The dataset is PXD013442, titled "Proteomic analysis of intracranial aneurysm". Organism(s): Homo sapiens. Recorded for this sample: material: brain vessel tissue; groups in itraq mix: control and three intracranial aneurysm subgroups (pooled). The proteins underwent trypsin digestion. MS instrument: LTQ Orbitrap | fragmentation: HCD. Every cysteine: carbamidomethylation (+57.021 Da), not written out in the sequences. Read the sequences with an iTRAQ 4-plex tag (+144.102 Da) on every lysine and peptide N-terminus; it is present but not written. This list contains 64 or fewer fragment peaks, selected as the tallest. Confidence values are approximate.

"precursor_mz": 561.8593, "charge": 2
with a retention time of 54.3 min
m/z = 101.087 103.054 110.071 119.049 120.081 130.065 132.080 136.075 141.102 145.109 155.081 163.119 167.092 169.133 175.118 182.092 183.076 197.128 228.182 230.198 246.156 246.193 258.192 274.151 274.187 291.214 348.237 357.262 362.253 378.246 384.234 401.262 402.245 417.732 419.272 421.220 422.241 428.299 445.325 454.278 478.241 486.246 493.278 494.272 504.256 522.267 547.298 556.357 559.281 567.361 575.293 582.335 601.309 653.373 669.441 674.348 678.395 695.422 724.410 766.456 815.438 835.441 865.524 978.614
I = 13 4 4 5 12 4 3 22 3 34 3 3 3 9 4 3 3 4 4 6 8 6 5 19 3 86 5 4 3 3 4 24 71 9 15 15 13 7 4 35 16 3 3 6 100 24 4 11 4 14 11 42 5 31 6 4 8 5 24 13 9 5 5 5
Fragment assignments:
136.075: imm(Y)
145.109: whole tag
230.198: a_1
258.192: b_1
274.187: y_1-NH3
291.214: y_1
357.262: b_2
428.299: b_3
454.278: y_2
556.357: b_4
567.361: y_3
669.441: b_5
678.395: y_4-NH3
695.422: y_4
766.456: y_5
865.524: y_6
Likeliest peptide: LVAQLYK
Confidence in the match: 0.99
Chemical formula: C48[13C]6H91N11[15N]2O12
Monoisotopic mass: 1121.7052 Da
Precursor error: -1.0 ppm
Cleavages seen: 6 of 6
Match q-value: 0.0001
Species: Homo sapiens
Precursor neutral mass: 1121.704 Da